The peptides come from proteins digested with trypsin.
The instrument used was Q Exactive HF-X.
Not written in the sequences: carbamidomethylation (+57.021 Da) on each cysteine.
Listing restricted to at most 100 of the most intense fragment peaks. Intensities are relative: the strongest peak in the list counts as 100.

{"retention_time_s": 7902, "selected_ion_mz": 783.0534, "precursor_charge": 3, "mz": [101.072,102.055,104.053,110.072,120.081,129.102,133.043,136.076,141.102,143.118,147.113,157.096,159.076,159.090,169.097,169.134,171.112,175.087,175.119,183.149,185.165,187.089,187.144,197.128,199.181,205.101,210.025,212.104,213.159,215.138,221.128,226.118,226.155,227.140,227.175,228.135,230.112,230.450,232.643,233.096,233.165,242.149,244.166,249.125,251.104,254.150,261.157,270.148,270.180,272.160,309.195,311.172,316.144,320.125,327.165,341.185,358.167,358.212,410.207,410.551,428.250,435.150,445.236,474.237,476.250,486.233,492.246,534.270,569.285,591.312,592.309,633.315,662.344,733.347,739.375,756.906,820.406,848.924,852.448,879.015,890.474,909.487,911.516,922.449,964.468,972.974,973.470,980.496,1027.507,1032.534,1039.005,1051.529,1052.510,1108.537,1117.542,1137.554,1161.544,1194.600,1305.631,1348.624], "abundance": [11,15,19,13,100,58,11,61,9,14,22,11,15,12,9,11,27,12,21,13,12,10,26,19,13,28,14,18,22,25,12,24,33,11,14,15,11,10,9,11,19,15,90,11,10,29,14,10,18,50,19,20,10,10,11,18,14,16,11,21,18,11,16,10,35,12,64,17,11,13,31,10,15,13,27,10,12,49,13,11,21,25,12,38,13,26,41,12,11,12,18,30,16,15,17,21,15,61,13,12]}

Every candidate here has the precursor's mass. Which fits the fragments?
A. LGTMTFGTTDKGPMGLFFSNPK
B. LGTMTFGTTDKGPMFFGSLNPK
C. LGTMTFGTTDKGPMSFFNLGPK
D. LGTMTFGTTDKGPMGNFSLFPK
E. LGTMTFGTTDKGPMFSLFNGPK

Option A: LGTMTFGTTDKGPMGLFFSNPK.

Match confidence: 99%
Matched peaks: 120.081 Imm-F; 244.166 y2; 1194.600 y11; 129.102 y1-H2O; 272.160 b3; 848.924 y16(2+); 973.470 y18(2+) isotope; 922.449 y17(2+); 226.155 y2-H2O; 592.309 y5; 254.150 b3-H2O; 171.112 b2; 739.375 y6; 972.974 y18(2+); 909.487 y8; 147.113 y1; 1137.554 y10; 104.053 Imm-M; 341.185 y3-NH3; 1117.542 y21(2+); 358.212 y3; 445.236 y4; 1052.510 b20(2+); 1108.537 y21-H2O(2+); 143.118 a2; 852.448 y7; 964.468 y18-NH3(2+); 820.406 y15(2+); 486.233 b5-H2O; 569.285 y10(2+); 227.140 y2-NH3; 633.315 b6-H2O